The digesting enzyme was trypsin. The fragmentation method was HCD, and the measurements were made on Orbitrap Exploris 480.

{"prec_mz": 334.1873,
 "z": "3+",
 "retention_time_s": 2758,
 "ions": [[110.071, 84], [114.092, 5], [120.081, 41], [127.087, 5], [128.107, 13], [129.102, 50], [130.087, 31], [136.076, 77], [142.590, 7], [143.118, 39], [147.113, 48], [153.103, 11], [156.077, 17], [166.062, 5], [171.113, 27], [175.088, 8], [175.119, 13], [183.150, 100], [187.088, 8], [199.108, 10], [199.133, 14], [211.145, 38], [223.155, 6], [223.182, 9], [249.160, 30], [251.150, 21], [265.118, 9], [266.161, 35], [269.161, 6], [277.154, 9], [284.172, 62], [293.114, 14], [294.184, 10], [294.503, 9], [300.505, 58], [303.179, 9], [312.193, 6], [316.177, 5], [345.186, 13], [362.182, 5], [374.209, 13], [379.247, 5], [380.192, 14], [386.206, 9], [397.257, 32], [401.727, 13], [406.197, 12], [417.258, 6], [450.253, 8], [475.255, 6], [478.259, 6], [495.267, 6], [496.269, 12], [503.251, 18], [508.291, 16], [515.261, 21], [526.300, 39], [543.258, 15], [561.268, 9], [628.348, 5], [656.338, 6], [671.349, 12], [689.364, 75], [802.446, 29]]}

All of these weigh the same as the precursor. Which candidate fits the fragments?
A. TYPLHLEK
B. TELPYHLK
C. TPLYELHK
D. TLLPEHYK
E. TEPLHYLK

Chosen: C (TPLYELHK). Totals of matched b and y ions: 5 for A, 4 for B, 14 for C, 2 for D and 2 for E.

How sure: 99%
Identified fragments:
110.07 Imm-H
129.10 y1-H2O
130.09 y1-NH3
136.08 Imm-Y
142.59 y2^2
147.11 y1
171.11 a2
183.15 int(PL-CO)
199.11 b2
199.13 y3^2
211.15 int(PL)
223.16 int(LH-CO)
249.16 int(LY-CO)
251.15 int(LH)
265.12 int(YE-CO)
266.16 y2-H2O
277.15 int(LY)
284.17 y2
293.11 int(YE)
294.18 b3-H2O
300.51 y7^3
312.19 b3
345.19 y5^2
362.18 int(ELH-H2O)
374.21 int(PLY)
379.25 y3-H2O
380.19 int(ELH)
397.26 y3
401.73 y6^2
406.20 int(LYE)
450.25 y7^2
475.26 b4
503.25 int(PLYE)
508.29 y4-H2O
526.30 y4
543.26 int(YELH)
671.35 y5-H2O
689.36 y5
802.45 y6